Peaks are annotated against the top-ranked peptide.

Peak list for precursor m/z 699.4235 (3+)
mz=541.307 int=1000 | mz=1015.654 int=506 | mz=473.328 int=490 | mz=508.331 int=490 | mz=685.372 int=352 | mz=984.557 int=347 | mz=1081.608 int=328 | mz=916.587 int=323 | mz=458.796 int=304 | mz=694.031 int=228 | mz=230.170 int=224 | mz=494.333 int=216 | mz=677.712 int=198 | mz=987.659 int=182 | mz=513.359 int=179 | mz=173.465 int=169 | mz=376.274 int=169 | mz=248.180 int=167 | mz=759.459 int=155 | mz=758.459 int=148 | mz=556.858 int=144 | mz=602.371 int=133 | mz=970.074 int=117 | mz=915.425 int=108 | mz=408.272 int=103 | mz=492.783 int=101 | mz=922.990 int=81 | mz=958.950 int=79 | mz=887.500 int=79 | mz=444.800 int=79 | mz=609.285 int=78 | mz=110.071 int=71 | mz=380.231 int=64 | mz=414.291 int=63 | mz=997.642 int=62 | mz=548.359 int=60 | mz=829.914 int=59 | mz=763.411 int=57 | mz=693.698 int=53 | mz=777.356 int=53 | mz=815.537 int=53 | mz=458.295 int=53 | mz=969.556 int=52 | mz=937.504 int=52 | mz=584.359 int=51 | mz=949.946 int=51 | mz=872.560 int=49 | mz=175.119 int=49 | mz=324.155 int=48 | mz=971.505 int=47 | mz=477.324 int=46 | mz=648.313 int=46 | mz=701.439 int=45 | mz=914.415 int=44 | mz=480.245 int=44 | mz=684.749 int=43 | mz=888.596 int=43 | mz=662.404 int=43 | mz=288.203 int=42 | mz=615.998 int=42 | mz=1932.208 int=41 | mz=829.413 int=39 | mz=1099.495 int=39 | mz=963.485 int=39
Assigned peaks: {"376.274": "y1 +K[TMT6plex]", "473.328": "y2 +P", "602.371": "y3 +E", "701.439": "y4 +V", "758.459": "y5 +G", "887.500": "y6 +E", "984.557": "y7 +P", "492.783": "y7^2", "1081.608": "y8 +P", "541.307": "y8^2", "815.537": "b3 +[TMT6plex]-K[TMT6plex]VE", "408.272": "b3^2", "916.587": "b4 +T", "458.796": "b4^2", "1015.654": "b5 +V", "508.331": "b5^2", "556.858": "b6^2 +P", "584.359": "y3-H2O", "997.642": "b5-H2O", "888.596": "a4", "987.659": "a5", "324.155": "int. PPE", "480.245": "int. PPEGV", "609.285": "int. PPEGVE", "230.170": "intact tag"}
Assignment: [TMT6plex]-K[TMT6plex]VETVPPEGVEPK[TMT6plex] (0.99)
PTMs: a TMT 6/10/11-plex tag on the N-terminus, a TMT 6/10/11-plex tag on K1 and a TMT 6/10/11-plex tag on K13
Calculated mass: 2095.2497 Da
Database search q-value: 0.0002
From protein: Uncharacterized protein (CTHT_0069290, G0SHA3)
Position in protein: 463-475
Order not shown by the fragments: K1-E3

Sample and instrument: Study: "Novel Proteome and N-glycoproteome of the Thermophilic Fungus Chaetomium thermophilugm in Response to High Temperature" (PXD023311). The sample comes from Thermochaetoides thermophila. Experimental condition: strain: CGMCC 3.17990; material: mycelium; medium: CCM medium; time: 3 days growth; temperature: 30, 50 and 55 °C mixed in one TMT set; fraction: 15. For digestion, trypsin was used. How were the spectra acquired? On Q Exactive Plus, using HCD.